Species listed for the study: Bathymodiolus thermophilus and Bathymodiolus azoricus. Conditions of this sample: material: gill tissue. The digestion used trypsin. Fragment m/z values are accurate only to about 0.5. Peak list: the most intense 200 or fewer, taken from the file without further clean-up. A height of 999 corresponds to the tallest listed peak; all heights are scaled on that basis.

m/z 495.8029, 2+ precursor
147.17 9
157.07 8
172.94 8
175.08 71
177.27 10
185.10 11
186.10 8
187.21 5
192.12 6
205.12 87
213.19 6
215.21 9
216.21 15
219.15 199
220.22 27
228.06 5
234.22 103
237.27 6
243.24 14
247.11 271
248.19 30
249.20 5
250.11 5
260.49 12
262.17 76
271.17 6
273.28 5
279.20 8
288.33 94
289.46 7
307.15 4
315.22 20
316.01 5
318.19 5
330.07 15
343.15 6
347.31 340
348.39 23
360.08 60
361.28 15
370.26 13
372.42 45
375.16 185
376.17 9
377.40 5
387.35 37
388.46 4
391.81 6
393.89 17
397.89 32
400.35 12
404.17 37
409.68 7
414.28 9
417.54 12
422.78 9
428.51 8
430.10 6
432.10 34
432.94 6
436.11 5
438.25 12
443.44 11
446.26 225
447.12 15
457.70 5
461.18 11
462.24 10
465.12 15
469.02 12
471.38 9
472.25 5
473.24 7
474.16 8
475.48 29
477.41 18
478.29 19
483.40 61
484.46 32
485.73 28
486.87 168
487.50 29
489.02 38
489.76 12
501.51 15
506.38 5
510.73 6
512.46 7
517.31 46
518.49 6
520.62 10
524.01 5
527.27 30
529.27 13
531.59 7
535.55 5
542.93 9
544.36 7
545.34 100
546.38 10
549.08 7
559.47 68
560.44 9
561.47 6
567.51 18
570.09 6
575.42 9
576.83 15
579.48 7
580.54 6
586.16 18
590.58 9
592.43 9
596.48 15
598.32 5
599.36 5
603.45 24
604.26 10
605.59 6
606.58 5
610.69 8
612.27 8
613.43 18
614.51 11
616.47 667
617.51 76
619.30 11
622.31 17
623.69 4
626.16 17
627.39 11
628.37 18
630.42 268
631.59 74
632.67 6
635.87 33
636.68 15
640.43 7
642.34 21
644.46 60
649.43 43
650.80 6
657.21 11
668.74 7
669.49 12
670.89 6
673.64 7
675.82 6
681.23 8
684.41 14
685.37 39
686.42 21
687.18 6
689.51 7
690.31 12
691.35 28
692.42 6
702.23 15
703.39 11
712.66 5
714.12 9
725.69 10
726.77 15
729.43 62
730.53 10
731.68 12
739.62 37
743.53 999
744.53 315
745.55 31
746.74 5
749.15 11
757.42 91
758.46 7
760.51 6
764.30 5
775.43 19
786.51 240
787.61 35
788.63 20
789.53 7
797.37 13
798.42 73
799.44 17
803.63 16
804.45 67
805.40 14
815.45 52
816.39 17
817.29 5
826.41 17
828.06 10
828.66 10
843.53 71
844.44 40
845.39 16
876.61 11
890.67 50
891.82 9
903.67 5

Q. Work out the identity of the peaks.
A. 616.47 -> y6; 347.31 -> y3; 786.51 -> y8; 446.26 -> y4; 375.16 -> b4; 486.87 -> p-H2O^2; 234.22 -> y2 or a3; 545.34 -> b6; 757.42 -> b8; 205.12 -> b2; 262.17 -> b3; 617.51 -> y6+i; 843.53 -> y9; 559.47 -> y5; 644.46 -> b7; 787.61 -> y8+i; 432.10 -> b5; 527.27 -> b6-H2O; 447.12 -> y4+i; 546.38 -> b6+i; 560.44 -> y5+i; 376.17 -> b4+i; 758.46 -> b8+i; 432.94 -> b5+i

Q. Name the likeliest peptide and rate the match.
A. FGGLGIVISK
Estimated probability: 99%
Competing matches: n/a

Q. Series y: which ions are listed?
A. y3, y4, y5, y6, y8 and y9.

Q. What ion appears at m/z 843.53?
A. At m/z 843.53 the ion is y9, which denotes the last 9 residues (GGLGIVISK), charge 1+.

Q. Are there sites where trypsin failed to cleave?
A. No site was missed.

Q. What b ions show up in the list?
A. b2, b3, b4, b5, b6, b7 and b8.